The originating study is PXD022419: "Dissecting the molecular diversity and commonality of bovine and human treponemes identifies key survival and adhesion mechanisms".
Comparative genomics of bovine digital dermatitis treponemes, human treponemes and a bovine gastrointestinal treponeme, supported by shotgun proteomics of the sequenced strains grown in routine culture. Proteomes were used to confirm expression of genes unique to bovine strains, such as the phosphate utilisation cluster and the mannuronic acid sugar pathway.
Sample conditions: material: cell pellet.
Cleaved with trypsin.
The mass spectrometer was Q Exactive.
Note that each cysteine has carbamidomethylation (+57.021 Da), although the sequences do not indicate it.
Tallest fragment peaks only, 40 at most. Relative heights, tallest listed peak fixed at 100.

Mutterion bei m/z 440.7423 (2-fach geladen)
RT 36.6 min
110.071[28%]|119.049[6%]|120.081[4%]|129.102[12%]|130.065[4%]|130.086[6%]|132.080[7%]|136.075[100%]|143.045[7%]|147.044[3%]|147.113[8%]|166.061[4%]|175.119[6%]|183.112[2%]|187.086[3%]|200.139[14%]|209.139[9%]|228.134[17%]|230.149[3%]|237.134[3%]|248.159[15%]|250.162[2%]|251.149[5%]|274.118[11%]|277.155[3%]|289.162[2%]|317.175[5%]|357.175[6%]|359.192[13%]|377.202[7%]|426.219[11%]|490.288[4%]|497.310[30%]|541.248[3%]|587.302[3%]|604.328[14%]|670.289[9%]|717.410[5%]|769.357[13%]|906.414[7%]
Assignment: YLNIETK, near certain
Mods: none
Calculated monoisotopic mass: 879.4702 Da
Precursor error: -0.2 ppm
Matched intensity: 56%
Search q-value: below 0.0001
Order not fixed by the main ion series: none
Ions assigned: y1-H2O+ 129.102; y1-NH3+ 130.086; imm Y 136.075; y1+ 147.113; int LN-CO 200.139; int LN 228.134; y2-H2O+ 230.149; y4-NH3++ 237.134; y2+ 248.159; b2+ 277.155; int NIE 357.175; y3-H2O+ 359.192; y3+ 377.202; y4+ 490.288; y5-NH3+ 587.302; y5+ 604.328; y6+ 717.410
Probably co-isolated: DWIHVEDHNR (3+), giving y1+ 175.119; y2+ 289.162; y3+ 426.219; y4+ 541.248; y5+ 670.289; y6+ 769.357; y7+ 906.414